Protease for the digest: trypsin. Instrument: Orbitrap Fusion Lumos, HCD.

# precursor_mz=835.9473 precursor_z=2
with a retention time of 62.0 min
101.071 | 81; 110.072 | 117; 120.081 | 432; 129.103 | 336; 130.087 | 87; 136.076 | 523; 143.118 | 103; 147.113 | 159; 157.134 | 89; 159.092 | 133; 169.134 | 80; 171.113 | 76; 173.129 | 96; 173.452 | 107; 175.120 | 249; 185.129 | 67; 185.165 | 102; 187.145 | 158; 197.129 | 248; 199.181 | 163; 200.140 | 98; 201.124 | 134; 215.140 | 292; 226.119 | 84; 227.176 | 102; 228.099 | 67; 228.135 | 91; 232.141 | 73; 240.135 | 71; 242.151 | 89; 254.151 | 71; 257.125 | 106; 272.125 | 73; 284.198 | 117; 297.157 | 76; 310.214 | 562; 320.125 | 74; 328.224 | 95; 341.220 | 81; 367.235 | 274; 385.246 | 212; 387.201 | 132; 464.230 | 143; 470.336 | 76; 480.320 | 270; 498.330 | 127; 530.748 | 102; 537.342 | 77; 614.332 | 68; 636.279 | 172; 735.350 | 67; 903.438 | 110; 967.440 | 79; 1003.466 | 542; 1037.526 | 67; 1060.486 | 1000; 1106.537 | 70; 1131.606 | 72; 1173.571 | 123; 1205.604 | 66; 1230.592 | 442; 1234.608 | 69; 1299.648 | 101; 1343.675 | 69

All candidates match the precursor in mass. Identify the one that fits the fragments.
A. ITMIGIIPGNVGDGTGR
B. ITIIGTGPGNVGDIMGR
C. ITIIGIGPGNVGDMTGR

C - ITIIGIGPGNVGDMTGR.

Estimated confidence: near certain
Identified fragments: y11 (1060.486) | b3-H2O (310.214) | y10 (1003.466) | y13 (1230.592) | b2 (215.140) | b5-H2O (480.320) | y1 (175.120) | b2-H2O (197.129) | internal TIIG (385.246) | y6 (636.279) | internal II-CO (199.181) | a2 (187.145) | y4 (464.230) | b5 (498.330) | y12 (1173.571) | internal IIG (284.198) | internal IG-CO (143.118) | internal II (227.176) | y11 2+ (530.748) | b3 (328.224) | internal GIG (228.135) | internal IGIG (341.220) | internal IG (171.113) | a5 (470.336) | internal VGD (272.125) | y2 (232.141) | y14 (1343.675) | y7 (735.350)